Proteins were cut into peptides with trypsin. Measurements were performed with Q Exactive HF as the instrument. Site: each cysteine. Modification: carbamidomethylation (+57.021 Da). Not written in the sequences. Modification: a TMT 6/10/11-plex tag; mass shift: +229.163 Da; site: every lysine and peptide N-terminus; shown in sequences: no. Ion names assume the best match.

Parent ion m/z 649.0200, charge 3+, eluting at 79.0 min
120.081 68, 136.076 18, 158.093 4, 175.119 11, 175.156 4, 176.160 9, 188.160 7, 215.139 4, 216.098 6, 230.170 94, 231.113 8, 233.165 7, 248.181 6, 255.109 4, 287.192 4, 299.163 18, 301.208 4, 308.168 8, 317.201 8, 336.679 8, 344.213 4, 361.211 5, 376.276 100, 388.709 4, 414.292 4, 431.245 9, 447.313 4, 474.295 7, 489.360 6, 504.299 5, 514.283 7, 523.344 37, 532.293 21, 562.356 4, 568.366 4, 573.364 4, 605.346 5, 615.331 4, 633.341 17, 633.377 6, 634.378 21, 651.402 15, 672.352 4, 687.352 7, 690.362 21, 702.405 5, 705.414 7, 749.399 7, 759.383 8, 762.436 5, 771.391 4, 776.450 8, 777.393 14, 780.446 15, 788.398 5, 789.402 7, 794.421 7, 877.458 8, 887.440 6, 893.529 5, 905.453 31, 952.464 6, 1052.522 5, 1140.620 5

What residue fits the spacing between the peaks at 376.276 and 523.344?
Peak-to-peak difference 147.068; matches phenylalanine (F), residue mass 147.068.

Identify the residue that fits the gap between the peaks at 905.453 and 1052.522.
The residue matching the gap of 147.069 is phenylalanine (F), residue mass 147.068.

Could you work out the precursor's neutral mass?
Using (m/z − 1.00728) × 3, the mass is 1944.038 Da.

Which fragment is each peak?
* 376.28 = y1 +K
* 523.34 = y2 +F
* 651.40 = y3 +Q
* 780.45 = y4 +E
* 893.53 = y5 +L
* 287.19 = b1 +G
* 344.21 = b2 +G
* 431.25 = b3 +S
* 532.29 = b4 +T
* 633.34 = b5 +T
* 690.36 = b6 +G
* 777.39 = b7 +S
* 905.45 = b8 +Q
* 1052.52 = b9 +F
* 634.38 = y3-NH3
* 762.44 = y4-H2O
* 749.40 = y11-NH3(2+)
* 514.28 = b4-H2O
* 615.33 = b5-H2O
* 672.35 = b6-H2O
* 759.38 = b7-H2O
* 887.44 = b8-H2O
* 504.30 = a4
* 605.35 = a5
* 877.46 = a8
* 216.10 = internal SQ
* 120.08 = imm(F)
* 230.17 = whole tag

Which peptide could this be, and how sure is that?
GGSTTGSQFLEQFK, 0.99

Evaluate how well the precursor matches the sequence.
The m/z should be 649.0192 in theory, so the error is +1.2 ppm.

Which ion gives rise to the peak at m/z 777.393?
m/z 777.393 is due to b7, that is, the first 7 residues (GGSTTGS), charge 1+.

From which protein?
Ubiquitin-associated protein 2-like (Ubap2l, Q80X50), residues 374 to 387 (shared; other genes: 1).

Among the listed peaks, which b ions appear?
b1, b2, b3, b4, b5, b6, b7, b8 and b9.